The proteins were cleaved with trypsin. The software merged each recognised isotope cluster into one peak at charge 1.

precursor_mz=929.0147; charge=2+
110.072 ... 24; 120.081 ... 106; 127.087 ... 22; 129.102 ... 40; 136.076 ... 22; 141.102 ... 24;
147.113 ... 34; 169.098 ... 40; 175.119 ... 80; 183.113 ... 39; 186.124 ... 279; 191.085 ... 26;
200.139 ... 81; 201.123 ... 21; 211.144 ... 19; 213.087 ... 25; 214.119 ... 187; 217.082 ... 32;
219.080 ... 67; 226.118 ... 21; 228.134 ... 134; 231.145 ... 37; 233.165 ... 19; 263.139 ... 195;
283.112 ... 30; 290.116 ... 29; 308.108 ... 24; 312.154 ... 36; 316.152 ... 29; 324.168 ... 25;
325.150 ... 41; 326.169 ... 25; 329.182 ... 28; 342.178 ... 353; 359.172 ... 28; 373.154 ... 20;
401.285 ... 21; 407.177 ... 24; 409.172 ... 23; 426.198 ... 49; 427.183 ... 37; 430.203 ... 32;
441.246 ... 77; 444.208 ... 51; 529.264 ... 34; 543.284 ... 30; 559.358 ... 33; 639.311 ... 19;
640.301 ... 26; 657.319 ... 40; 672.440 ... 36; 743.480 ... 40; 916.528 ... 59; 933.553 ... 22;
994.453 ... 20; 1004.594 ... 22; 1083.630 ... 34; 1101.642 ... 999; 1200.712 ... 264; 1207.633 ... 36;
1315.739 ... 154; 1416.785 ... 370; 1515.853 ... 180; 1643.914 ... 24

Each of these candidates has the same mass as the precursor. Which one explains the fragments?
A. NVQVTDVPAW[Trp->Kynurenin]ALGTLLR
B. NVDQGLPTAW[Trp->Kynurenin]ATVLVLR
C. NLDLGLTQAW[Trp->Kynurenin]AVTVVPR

(A)
Count of matched b and y ions: 17 for A, 3 for B and 2 for C.

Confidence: 0.90
Matched peaks: 141.102 is internal-PA-CO; 169.098 is internal-PA; 175.119 is y1; 183.113 is internal-VT-H2O; 186.124 is a2; 200.139 is internal-VQ-CO; 201.123 is internal-VT; 214.119 is b2; 217.082 is internal-TD; 228.134 is internal-VQ; 312.154 is internal-DVP; 316.152 is internal-VTD; 324.168 is b3-H2O; 325.150 is b3-NH3; 329.182 is internal-QVT; 342.178 is b3; 359.172 is internal-PAW[Trp->Kynurenin]; 401.285 is y3; 441.246 is b4; 444.208 is internal-QVTD; 559.358 is y5; 639.311 is b6-H2O; 640.301 is b6-NH3; 657.319 is b6; 672.440 is y6; 743.480 is y7; 916.528 is y8-NH3; 933.553 is y8; 1004.594 is y9; 1083.630 is y10-H2O; 1101.642 is y10; 1200.712 is y11; 1315.739 is y12; 1416.785 is y13; 1515.853 is y14; 1643.914 is y15